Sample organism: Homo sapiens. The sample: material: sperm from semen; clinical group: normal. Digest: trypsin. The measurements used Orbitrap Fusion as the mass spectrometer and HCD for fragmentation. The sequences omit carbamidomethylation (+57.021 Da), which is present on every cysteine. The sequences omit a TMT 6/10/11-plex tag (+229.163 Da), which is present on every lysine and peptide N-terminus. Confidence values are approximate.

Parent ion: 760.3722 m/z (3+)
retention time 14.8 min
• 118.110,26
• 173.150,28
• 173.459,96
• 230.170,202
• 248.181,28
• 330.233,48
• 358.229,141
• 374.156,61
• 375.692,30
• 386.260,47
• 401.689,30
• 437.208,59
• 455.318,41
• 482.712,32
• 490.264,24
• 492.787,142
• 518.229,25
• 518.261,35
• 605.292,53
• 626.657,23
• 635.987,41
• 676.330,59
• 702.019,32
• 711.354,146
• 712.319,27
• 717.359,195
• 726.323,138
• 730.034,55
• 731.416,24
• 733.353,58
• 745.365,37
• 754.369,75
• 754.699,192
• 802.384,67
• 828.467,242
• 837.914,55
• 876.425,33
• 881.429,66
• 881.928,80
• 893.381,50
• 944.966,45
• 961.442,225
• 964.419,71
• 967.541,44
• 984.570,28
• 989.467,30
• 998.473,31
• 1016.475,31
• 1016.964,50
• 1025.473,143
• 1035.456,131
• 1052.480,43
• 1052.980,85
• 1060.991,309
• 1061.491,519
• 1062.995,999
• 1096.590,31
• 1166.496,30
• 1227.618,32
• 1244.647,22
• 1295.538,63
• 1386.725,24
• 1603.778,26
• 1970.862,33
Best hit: QCSAGCAAMERPKPEE, confident, 99%
Monoisotopic mass: 2278.0910 Da
Mass error: +1.7 ppm
Bond coverage: 13 of 15
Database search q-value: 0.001
Species: Homo sapiens
Observed mass: 2278.095 Da
Specificity: one end was not made by the enzyme
Peak annotations:
828.467	y5
961.442	y15^2
230.170	tag ion
754.699	p-NH3^3
492.787	y6^2
358.229	b1
726.323	b11^2
1035.456	b8
881.928	y14^2 iso1
754.369	p-H2O^3
964.419	b7
881.429	y14^2
1295.538	b10
374.156	y3
676.330	b4
733.353	b5
837.914	y13^2
605.292	b3
893.381	b6
330.233	a1
944.966	b13-NH3^2
967.541	y6-NH3
518.261	b2
1227.618	y8-NH3
1096.590	y7-NH3
1166.496	b9
984.570	y6
1603.778	y12
490.264	a2
1386.725	y10
731.416	y4
1244.647	y8